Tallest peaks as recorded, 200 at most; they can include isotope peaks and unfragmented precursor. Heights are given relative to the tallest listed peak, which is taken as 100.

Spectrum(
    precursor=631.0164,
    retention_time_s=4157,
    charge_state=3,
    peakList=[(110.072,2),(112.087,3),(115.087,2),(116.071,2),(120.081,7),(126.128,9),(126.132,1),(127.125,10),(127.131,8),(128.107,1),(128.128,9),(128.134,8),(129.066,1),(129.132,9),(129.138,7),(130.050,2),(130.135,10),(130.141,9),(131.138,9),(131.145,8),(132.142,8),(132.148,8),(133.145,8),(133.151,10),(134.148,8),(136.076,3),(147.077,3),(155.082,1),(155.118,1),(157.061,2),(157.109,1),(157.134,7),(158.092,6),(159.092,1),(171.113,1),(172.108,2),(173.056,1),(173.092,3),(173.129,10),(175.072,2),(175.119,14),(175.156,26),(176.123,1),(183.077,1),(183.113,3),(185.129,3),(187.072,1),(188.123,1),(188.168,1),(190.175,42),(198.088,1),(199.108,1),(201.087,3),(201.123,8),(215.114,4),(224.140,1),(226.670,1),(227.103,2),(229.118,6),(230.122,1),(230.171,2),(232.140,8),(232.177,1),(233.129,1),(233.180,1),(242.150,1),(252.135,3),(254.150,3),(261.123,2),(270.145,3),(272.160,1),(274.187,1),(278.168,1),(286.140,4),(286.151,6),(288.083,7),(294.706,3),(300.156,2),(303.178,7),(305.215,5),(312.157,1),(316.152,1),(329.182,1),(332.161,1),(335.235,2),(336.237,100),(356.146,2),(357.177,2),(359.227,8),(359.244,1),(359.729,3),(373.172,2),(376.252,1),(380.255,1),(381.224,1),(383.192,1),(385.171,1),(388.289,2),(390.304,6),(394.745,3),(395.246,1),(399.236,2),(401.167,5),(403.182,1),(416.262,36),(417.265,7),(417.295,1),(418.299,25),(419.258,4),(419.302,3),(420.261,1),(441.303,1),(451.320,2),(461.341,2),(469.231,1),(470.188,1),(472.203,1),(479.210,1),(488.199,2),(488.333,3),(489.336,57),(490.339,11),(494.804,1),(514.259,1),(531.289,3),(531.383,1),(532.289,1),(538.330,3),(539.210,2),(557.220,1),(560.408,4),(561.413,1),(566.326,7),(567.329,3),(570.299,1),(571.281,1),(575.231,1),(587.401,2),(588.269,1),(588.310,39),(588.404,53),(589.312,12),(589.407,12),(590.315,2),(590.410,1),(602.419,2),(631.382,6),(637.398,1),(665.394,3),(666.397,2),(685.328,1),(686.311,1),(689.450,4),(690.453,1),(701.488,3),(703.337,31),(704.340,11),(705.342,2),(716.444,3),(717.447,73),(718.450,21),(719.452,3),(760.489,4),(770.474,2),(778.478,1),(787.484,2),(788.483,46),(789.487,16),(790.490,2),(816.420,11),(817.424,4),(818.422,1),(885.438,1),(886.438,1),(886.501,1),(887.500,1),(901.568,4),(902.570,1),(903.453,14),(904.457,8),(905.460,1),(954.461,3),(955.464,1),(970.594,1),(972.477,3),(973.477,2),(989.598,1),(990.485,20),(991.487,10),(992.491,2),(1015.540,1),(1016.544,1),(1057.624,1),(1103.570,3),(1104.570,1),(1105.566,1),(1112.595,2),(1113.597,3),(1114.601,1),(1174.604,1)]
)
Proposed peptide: [TMTpro]-LAVEALSSLDGDLAGR (confidence 0.99)
Modified residues: a TMTpro tag on the N-terminus
Precursor error: -5.8 ppm
Bond coverage: 15 of 15
Protein match: Creatine kinase B-type (CKB, P12277)
Position in protein: 157-172
Precursor neutral mass: 1890.027 Da
Order not shown by the fragments: none
Annotation:
y1	175.119
y2	232.140
y3	303.178
y4	416.262
y5	531.289
y6	588.310
y7	703.337
y8	816.420
y9	903.453
y10	990.485
y11	1103.570
y12	1174.604
b1	418.299
b2	489.336
b3	588.404
b4	717.447
b5	788.483
b6	901.568
y1-H2O	157.109
y1-NH3	158.092
y2-NH3	215.114
y3-NH3	286.151
y4-NH3	399.236
y5-NH3	514.259
y6-H2O	570.299
y6-NH3	571.281
y7-H2O	685.328
y7-NH3	686.311
y9-H2O	885.438
y10-H2O	972.477
b5-H2O	770.474
b7-H2O	970.594
b8-H2O	1057.624
a1	390.304
a2	461.341
a3	560.408
a4	689.450
a5	760.489
internal-AG	129.066
internal-SS-CO	147.077
internal-SS-H2O	157.061
internal-AL-CO	157.134
internal-AV	171.113
internal-DG	173.056
internal-EA-CO	173.092
internal-LS-CO	173.129
internal-SS	175.072
internal-EA-H2O	183.077
internal-LS-H2O	183.113
internal-AL	185.129
internal-EA	201.087
internal-LS	201.123
internal-VE	229.118
internal-LAG	242.150
internal-ALS-H2O	254.150
internal-ALS	272.160
internal-LDG	286.140
internal-DGD	288.083
internal-AVE	300.156
internal-SLD	316.152
internal-GDLA	357.177
internal-SLDG	373.172
internal-LDGD	401.167
internal-SSLD	403.182
immonium R-NH3	112.087
intact tag	305.215
reporter	126.128
reporter	126.132
reporter	127.125
reporter	127.131
reporter	128.128
reporter	128.134
reporter	129.132
reporter	129.138
reporter	130.135
reporter	130.141
reporter	131.138
reporter	131.145
reporter	132.142
reporter	132.148
reporter	133.145
reporter	133.151
reporter	134.148
y1 isotope	176.123
internal-VE isotope	230.122
y4 isotope	417.265
b1 isotope	419.302
b2 isotope	490.339
y5 isotope	532.289
a3 isotope	561.413
y6 isotope	589.312
b3 isotope	589.407
y6 2nd isotope	590.315
b3 2nd isotope	590.410
a4 isotope	690.453
y7 isotope	704.340
y7 2nd isotope	705.342
b4 isotope	718.450
b4 2nd isotope	719.452
b5 isotope	789.487
b5 2nd isotope	790.490
y8 isotope	817.424
y8 2nd isotope	818.422
y9-H2O isotope	886.438
b6 isotope	902.570
y9 isotope	904.457
y9 2nd isotope	905.460
y10-H2O isotope	973.477
y10 isotope	991.487
y10 2nd isotope	992.491
y11 isotope	1104.570
y11 2nd isotope	1105.566

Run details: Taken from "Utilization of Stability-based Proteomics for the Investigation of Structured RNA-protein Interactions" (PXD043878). The origin of the sample is Homo sapiens. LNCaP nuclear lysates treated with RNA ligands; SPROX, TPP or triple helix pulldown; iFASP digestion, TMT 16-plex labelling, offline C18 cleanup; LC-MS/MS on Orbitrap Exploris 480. Recorded for this sample: strain: LNCaP; material: nuclear lysate. The enzyme used for digestion was trypsin. Fragmentation by HCD; spectra measured on Orbitrap Exploris 480.